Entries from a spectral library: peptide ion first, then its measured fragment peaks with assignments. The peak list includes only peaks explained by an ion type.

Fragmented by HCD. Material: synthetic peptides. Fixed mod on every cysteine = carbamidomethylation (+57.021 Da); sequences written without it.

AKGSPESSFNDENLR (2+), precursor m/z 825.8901
```
ion 200.1392: 257 [b2]
ion 316.1984: 66 [a4]
ion 326.1851: 101 [b4-H2O]
ion 344.1938: 349 [b4]
ion 531.2900: 290 [y4]
ion 570.2869: 104 [b6]
ion 654.2939: 325 [y11^2]
ion 697.8077: 106 [y12^2]
ion 726.3325: 67 [y13^2]
ion 744.3558: 65 [b8]
ion 760.3632: 107 [y6]
ion 790.3710: 246 [y14^2]
ion 816.8868: 602 [precursor-H2O^2]
ion 907.4260: 107 [y7]
ion 994.4668: 159 [y8]
ion 1081.4905: 301 [y9]
ion 1120.5037: 109 [b11]
ion 1210.5341: 105 [y10]
ion 1307.5856: 999 [y11]
ion 1394.6178: 98 [y12]
ion 1451.6553: 461 [y13]
```
How sure: 99%

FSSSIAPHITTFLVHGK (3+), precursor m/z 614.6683
```
ion 110.0714: 205 [immonium H]
ion 120.0808: 999 [immonium F]
ion 175.0712: 24 [int(SS)]
ion 195.0876: 56 [int(HG)]
ion 204.1342: 104 [y2]
ion 207.1119: 331 [a2]
ion 217.0970: 87 [b2-H2O]
ion 223.1552: 38 [int(HI-CO)]
ion 235.1204: 190 [int(PH)]
ion 251.1500: 44 [int(HI)]
ion 270.1445: 92 [int(SSI-H2O)]
ion 288.1535: 59 [int(SSI)]
ion 304.1291: 37 [b3-H2O]
ion 306.1558: 34 [int(APH)]
ion 323.1826: 42 [y3-H2O]
ion 341.1928: 274 [y3]
ion 348.2023: 41 [int(PHI)]
ion 440.2610: 58 [y4]
ion 553.3470: 30 [y5]
ion 576.8296: 126 [y10^2]
ion 625.3561: 153 [y11^2]
ion 660.8741: 41 [y12^2]
ion 697.3633: 26 [int(PHITTF)]
ion 700.4116: 34 [y6]
ion 801.4598: 40 [y7]
ion 804.4465: 26 [y15^2]
ion 902.5089: 156 [y8]
ion 1015.5931: 97 [y9]
ion 1152.6561: 34 [y10]
ion 1249.7041: 93 [y11]
```
How sure: 99%

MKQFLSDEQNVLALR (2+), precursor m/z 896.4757
```
ion 175.1189: 182 [y1]
ion 260.1427: 358 [b2]
ion 276.1342: 101 [int(QF)]
ion 288.2033: 111 [y2]
ion 359.2405: 251 [y3]
ion 370.1914: 82 [b3-H2O]
ion 388.2009: 454 [b3]
ion 472.3239: 205 [y4]
ion 517.3154: 53 [int(KQFL)]
ion 535.2709: 159 [b4]
ion 571.3926: 48 [y5]
ion 620.3586: 57 [a5]
ion 648.3547: 285 [b5]
ion 685.4374: 108 [y6]
ion 735.3876: 91 [b6]
ion 757.9010: 154 [y13-H2O^2]
ion 758.4020: 156 [y13-NH3^2]
ion 766.9099: 106 [y13^2]
ion 813.4951: 148 [y7]
ion 830.9590: 182 [y14^2]
ion 831.4587: 204 [y14^2 iso1]
ion 850.4193: 110 [b7]
ion 887.4702: 143 [precursor-H2O^2]
ion 887.9660: 323 [precursor-NH3^2]
ion 942.5378: 289 [y8]
ion 1057.5652: 288 [y9]
ion 1144.5962: 999 [y10]
ion 1257.6797: 454 [y11]
ion 1320.6376: 61 [b11]
ion 1404.7491: 478 [y12]
ion 1515.7896: 111 [y13-NH3]
ion 1532.8162: 200 [y13]
```
How sure: 99%

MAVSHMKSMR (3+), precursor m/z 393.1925
```
ion 104.0529: 40 [immonium M]
ion 175.0900: 138 [a2]
ion 175.1188: 18 [y1]
ion 203.0846: 80 [b2]
ion 387.5193: 36 [precursor-NH3^3]
ion 395.1966: 90 [y6^2]
ion 438.7117: 210 [y7^2]
ion 479.2397: 25 [y8-H2O^2]
ion 488.2463: 551 [y8^2]
ion 514.7600: 22 [y9-H2O^2]
ion 521.2831: 46 [y4]
ion 523.7648: 999 [y9^2]
ion 526.2476: 13 [b5]
ion 652.3245: 59 [y5]
ion 789.3780: 16 [y6]
ion 876.4165: 26 [y7]
```
How sure: 99%